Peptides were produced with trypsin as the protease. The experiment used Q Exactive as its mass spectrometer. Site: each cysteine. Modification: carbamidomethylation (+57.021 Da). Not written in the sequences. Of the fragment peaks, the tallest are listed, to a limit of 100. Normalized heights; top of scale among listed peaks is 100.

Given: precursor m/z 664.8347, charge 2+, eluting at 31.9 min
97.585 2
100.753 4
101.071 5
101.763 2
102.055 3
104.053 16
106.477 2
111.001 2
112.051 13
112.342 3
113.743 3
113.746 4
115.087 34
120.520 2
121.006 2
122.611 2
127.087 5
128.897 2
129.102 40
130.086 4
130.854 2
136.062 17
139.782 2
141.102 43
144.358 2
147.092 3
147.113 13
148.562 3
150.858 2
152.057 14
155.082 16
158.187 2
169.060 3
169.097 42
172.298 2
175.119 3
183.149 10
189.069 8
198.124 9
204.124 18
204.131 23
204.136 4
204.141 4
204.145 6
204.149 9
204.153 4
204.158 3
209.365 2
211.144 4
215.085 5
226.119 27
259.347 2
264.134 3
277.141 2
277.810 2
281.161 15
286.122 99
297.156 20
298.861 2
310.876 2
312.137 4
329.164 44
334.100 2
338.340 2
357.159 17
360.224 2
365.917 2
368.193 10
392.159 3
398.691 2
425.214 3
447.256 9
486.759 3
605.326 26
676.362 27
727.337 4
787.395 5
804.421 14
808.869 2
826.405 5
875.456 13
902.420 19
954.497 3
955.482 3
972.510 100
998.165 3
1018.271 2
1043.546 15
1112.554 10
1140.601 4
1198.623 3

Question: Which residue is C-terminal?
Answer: K = lysine.

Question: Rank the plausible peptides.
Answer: MGPAPAQAGTSNVK
Estimated probability: 0.99

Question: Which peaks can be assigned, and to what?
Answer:
mz,ion
972.510,y10
286.122,b3
329.164,a4
129.102,y1-H2O
226.119,GPA internal
676.362,y7
605.326,y6
297.156,PAQ internal
357.159,b4
104.053,immonium M
1043.546,y11
804.421,y8
875.456,y9
147.113,y1
368.193,APAQ internal
447.256,y4
189.069,b2
787.395,y8-NH3
101.071,immonium Q
130.086,y1-NH3
1140.601,y12
954.497,y10-H2O
425.214,PAQAG internal
955.482,y10-NH3
486.759,y10^2
360.224,y3